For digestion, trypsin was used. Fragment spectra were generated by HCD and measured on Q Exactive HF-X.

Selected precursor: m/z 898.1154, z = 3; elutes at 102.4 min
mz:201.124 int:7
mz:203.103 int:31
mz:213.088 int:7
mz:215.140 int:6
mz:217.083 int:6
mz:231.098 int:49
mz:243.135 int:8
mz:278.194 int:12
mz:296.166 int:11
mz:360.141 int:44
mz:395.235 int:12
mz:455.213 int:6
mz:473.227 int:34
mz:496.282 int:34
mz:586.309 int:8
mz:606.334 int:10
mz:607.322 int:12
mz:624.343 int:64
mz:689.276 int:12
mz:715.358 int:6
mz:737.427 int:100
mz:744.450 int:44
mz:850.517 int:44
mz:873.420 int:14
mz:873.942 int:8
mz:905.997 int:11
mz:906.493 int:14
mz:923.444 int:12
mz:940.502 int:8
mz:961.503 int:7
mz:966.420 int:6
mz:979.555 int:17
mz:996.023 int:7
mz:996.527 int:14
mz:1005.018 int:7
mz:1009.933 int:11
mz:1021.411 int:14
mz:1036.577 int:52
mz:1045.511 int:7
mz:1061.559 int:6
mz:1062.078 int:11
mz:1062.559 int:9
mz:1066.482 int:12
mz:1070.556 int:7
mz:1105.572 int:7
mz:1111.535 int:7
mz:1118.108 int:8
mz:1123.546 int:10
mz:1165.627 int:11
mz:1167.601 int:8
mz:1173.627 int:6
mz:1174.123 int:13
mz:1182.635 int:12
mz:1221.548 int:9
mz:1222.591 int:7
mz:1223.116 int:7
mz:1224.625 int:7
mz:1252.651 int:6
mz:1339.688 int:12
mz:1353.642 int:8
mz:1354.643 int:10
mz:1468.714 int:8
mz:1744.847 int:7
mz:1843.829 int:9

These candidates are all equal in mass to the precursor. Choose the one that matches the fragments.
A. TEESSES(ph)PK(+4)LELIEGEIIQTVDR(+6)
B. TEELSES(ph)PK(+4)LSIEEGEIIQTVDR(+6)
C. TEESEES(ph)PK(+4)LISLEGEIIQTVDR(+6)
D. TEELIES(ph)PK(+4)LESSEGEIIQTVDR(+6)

Which one? D, TEELIES(ph)PK(+4)LESSEGEIIQTVDR(+6). Matched ions (b and y): 11 for A, 12 for B, 11 for C and 21 for D.

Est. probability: 0.99
Fragment ions: int(TV) (201.12); a2 (203.10); b2-H2O (213.09); int(EL-CO) (215.14); int(ES) (217.08); b2 (231.10); int(EL) (243.14); y2 (296.17); b3 (360.14); y3 (395.24); b4-H2O (455.21); b4 (473.23); y4 (496.28); b5 (586.31); y5-H2O (606.33); y5-NH3 (607.32); y5 (624.34); b6 (715.36); y6 (737.43); y7 (850.52); y16²⁺ (906.00); y16²⁺ 13C (906.49); y17-H3PO4²⁺ (940.50); y8 (979.56); y18-H3PO4²⁺ (1005.02); y9 (1036.58); y18-NH3²⁺ (1045.51); y19-H3PO4²⁺ (1061.56); b9 (1111.54); y20-H3PO4²⁺ (1118.11); y10 (1165.63); y21-H3PO4²⁺ (1182.64); y21-NH3²⁺ (1223.12); b10 (1224.63); y11 (1252.65); y12 (1339.69); b11 (1353.64); b11 13C (1354.64); y13 (1468.71); b16-H3PO4 (1744.85)